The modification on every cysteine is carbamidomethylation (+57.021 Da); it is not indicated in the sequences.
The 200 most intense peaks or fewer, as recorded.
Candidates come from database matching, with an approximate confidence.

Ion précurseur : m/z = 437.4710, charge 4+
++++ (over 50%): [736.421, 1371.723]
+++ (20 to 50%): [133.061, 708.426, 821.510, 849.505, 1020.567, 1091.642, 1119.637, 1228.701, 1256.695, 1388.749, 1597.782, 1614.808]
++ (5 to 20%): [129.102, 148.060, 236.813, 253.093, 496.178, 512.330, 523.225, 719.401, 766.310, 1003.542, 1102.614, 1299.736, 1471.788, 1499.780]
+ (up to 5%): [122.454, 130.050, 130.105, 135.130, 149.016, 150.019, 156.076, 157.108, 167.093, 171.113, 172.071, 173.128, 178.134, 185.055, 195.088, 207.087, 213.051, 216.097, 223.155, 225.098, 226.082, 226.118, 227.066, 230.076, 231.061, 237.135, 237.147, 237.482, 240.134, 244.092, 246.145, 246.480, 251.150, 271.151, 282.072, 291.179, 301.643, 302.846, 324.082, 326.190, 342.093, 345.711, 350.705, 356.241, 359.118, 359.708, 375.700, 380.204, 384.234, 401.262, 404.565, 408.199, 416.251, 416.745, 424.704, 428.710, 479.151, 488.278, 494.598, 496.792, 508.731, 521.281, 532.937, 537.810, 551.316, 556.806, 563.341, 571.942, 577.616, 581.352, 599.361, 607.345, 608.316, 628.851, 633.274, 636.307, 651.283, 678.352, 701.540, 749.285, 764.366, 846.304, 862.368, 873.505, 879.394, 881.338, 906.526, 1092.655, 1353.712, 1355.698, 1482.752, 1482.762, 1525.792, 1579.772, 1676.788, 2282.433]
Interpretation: RNIKSHLGNVHDQDN
Posterior probability: 99%
Modifications: none; Chemical formula: C71H115N27O25; Calculated monoisotopic mass: 1745.8557 Da; Error: -0.5 ppm; Explained intensity: 76%; Bond coverage: 13 of 14; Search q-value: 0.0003; Source protein: PEST proteolytic signal-containing nuclear protein (PCNP, Q8WW12); Organism: Homo sapiens; Neutral mass: 1745.855 Da; Order not shown by the fragments: R1-N2
Peaks accounted for:
y(1) 133.061
int. LG 171.113
int. GN 172.071
int. SH-18 207.087
int. DQ-28 216.097
int. HL-28 223.155
int. SH 225.098
y(2)-18 230.076
y(2)-17 231.061
int. VH 237.135
int. DQ 244.092
b(6)^3 246.145
int. HL 251.150
int. HD 253.093
b(2) 271.151
b(5)-18^2 291.179
b(8)^3 302.846
a(3) 356.241
y(3)-17 359.118
b(6)-18^2 359.708
b(3) 384.234
int. GNVH 408.199
b(7)-18^2 416.251
b(7)-17^2 416.745
int. HDQD 496.178
b(4) 512.330
b(10)-18^2 551.316
b(5)-18 581.352
b(5) 599.361
b(11)^2 628.851
a(6) 708.426
b(6) 736.421
a(7) 821.510
b(7) 849.505
y(8)-17 881.338
b(8) 906.526
b(9)-17 1003.542
b(9) 1020.567
a(10) 1091.642
a(10) 13C 1092.655
b(10)-17 1102.614
b(10) 1119.637
a(11) 1228.701
b(11) 1256.695
b(12)-18 1353.712
b(12) 1371.723
a(13) 1471.788
b(13)-17 1482.752
b(13) 1499.780
b(14)-17 1597.782
b(14) 1614.808

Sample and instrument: The sample was sourced from Homo sapiens. The sample: strain: HEK 293T cells (expression host); material: purified recombinant Sgk3 protein; extract: GluC digest. For digestion, Glu-C was used. Instrument: Q Exactive. Where isotope peaks gave a fragment's charge, it was converted to its singly charged m/z.